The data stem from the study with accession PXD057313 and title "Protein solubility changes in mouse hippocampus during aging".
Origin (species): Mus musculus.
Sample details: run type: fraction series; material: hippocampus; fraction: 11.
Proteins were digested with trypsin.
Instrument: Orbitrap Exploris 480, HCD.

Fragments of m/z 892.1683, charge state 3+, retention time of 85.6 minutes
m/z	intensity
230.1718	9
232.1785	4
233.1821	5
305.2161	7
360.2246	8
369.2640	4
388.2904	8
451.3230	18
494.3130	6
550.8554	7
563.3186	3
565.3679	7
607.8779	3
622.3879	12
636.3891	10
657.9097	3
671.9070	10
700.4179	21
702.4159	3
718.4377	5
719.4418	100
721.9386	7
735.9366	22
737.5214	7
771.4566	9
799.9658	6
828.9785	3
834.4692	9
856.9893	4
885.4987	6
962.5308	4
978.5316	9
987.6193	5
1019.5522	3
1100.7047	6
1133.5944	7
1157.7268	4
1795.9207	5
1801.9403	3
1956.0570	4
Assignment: (+304.21)-K(+304.21)SYLGGGAGAAGGGGADPGNK(+304.21)
Conf.: confident
Molecular formula: C97[13C]21H191N27[15N]6O36
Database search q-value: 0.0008
Protein match: Transcriptional repressor protein YY1 (Yy1, Q00899)
Protein positions: 183-203
Species: Mus musculus
Precursor neutral mass: 2673.483 Da
Order taken from the database: S2-Y3
Annotation: 305.2161 (cleaved tag) | 360.2246 (y4++) | 369.2640 (b1++) | 451.3230 (y1) | 494.3130 (b3++) | 550.8554 (b4++) | 565.3679 (y2) | 607.8779 (b6++) | 622.3879 (y3) | 636.3891 (b7++) | 671.9070 (b8++) | 700.4179 (b9++) | 702.4159 (y4-NH3) | 719.4418 (y4) | 735.9366 (b10++) | 737.5214 (b1) | 771.4566 (b11++) | 799.9658 (b12++) | 834.4692 (y5) | 856.9893 (b14++) | 885.4987 (b15++) | 962.5308 (y7) | 978.5316 (b17++) | 987.6193 (b3) | 1019.5522 (y8) | 1100.7047 (b4) | 1133.5944 (y10) | 1157.7268 (b5) | 1956.0570 (b17)